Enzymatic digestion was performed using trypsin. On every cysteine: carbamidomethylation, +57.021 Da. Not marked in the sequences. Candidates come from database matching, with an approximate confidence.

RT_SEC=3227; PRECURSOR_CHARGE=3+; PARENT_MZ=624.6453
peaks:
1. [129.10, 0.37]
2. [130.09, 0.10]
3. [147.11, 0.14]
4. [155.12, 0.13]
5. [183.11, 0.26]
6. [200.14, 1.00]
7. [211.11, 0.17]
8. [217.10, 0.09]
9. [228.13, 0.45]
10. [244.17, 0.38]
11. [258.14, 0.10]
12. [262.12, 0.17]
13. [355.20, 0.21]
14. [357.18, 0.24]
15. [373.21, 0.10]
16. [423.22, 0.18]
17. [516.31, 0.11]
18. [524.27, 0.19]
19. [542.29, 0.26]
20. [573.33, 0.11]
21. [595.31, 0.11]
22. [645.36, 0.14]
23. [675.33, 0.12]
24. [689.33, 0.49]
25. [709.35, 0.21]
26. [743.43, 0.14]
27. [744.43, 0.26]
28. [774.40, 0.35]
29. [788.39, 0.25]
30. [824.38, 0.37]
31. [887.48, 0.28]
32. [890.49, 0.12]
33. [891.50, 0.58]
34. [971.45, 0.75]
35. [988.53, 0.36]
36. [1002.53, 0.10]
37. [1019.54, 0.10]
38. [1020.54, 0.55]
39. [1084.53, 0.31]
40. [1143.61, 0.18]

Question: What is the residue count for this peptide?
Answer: The peptide has 16 residues.

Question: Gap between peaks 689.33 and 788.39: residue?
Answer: A gap of 99.06 fits valine (V), residue mass 99.07.

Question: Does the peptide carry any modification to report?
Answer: Yes, the peptide bears oxidation on M6.

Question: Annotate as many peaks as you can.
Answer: y(1) = 147.11 | y(3) = 423.22 | y(4) = 524.27 | y(5) = 595.31 | y(6) = 709.35 | y(7) = 824.38 | y(8) = 971.45 | y(9) = 1084.53 | b(5) = 542.29 | b(6) = 689.33 | b(7) = 788.39 | y(1)-H2O = 129.10 | y(1)-NH3 = 130.09 | y(2)-H2O = 258.14

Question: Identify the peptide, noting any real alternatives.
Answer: DKLANM[Oxidation]VLFDNATFEK
Conf.: 0.99
Probable second peptide in the scan: NLEFGLTVEPK (2+, m/z 623.84): b(2) = 228.13 | y(2) = 244.17 | b(3) = 357.18 | y(3) = 373.21 | y(5) = 573.33 | y(7) = 743.43 | y(8) = 890.49 | y(9) = 1019.54